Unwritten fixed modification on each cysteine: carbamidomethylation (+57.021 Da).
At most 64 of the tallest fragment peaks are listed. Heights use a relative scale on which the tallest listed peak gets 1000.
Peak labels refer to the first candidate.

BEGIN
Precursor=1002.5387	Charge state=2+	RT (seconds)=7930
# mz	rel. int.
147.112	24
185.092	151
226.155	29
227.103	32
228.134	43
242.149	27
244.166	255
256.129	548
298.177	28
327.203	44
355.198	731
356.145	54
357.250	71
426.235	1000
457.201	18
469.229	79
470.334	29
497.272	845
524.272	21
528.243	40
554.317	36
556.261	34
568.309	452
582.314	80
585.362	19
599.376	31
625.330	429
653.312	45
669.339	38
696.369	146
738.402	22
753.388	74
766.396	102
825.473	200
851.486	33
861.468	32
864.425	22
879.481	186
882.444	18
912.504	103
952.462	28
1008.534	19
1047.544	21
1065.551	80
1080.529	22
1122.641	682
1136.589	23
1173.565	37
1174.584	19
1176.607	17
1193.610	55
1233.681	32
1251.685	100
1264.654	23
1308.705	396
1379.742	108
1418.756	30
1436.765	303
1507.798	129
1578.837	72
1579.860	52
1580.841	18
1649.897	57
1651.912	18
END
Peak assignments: y1 = 147.11 | y2 = 244.17 | y3 = 357.25 | y4 = 470.33 | y5 = 599.38 | y7 = 825.47 | y8 = 912.50 | y10 = 1122.64 | y11 = 1251.69 | y12 = 1308.71 | y13 = 1379.74 | y14 = 1436.77 | y15 = 1507.80 | y16 = 1578.84 | b2 = 185.09 | b3 = 256.13 | b4 = 355.20 | b5 = 426.24 | b6 = 497.27 | b7 = 568.31 | b8 = 625.33 | b9 = 696.37 | b10 = 753.39 | y2-H2O = 226.16 | y11-H2O = 1233.68 | y14-H2O = 1418.76 | b11-H2O = 864.43 | a3 = 228.13 | a4 = 327.20 | int(EP) = 227.10 | int(AAV) = 242.15 | int(PLS) = 298.18 | int(PEE) = 356.15 | int(PEEL) = 469.23 | int(PLSPE) = 524.27 | int(PEELL) = 582.31 | int(PLSPEE) = 653.31
Best candidate: [+42.0106]-AAAVAAAGAGEPLSPEELLPK
How sure: 99%
Molecular formula: C89H146N22O30
Calculated monoisotopic mass: 2003.0575 Da
Share of listed intensity explained: 87%
Cleavages seen: 17 of 20
Source protein: Mitochondrial import receptor subunit TOM22 homolog (Tomm22, Q9CPQ3)
Position in protein: 2-22

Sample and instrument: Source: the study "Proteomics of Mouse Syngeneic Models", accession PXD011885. The sample is from Mus musculus. The sample: strain: EMT6; tumor type: breast cancer; extract: membrane-enriched fraction. Peptides were generated by digestion with trypsin. For these measurements the instrument was Q Exactive and fragmentation was done by HCD.